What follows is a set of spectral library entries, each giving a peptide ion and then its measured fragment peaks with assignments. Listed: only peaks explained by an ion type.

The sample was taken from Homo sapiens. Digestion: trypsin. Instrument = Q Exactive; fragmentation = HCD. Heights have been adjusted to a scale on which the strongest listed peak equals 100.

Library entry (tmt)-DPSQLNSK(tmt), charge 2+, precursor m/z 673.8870
230.170  70.82 = whole tag
295.140  4.88 = internal PSQ-H2O
313.151  6.89 = internal PSQ
317.203  3.71 = a1
345.197  100.00 = b1
376.276  27.20 = y1
442.250  4.39 = b2
463.308  21.85 = y2
501.286  2.17 = a3
529.283  5.80 = b3
560.324  4.62 = y3-NH3
577.351  26.44 = y3
629.347  9.38 = a4
657.341  17.16 = b4
664.884  5.26 = precursor-H2O^2
665.375  8.93 = precursor-NH3^2
690.436  20.64 = y4
742.428  6.95 = a5
770.425  9.82 = b5
801.467  4.83 = y5-NH3
818.493  6.79 = y5
884.468  8.48 = b6
905.530  7.24 = y6
971.500  2.18 = b7
984.571  4.20 = y7-H2O
985.560  5.93 = y7-NH3
1002.579  65.34 = y7
Estimated probability: 99%